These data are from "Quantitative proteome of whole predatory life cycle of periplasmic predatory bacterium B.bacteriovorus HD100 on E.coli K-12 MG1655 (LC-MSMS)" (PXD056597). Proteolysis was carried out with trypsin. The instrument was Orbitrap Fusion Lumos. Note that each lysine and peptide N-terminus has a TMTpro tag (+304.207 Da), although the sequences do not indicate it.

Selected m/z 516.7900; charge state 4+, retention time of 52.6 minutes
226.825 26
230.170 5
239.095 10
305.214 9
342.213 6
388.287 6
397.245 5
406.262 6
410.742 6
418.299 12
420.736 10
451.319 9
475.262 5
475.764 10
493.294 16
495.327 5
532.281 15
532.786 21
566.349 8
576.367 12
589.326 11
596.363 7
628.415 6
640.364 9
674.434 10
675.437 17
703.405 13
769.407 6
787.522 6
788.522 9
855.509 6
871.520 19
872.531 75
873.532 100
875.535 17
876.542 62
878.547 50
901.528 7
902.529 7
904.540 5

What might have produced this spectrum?
TSFETLQIHHDK, probability 99%

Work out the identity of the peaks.
451.319 = y1+ +K | 566.349 = y2+ +D | 703.405 = y3+ +H | 420.736 = y4++ +H | 406.262 = b1+ +T | 493.294 = b2+ +S | 640.364 = b3+ +F | 769.407 = b4+ +E | 305.214 = whole tag
Probably mixed in: TGIVLAR, 2+, precursor 517.34. Ions: 576.367 = b3+ | 628.415 = y6+ | 675.437 = b4+ | 788.522 = b5+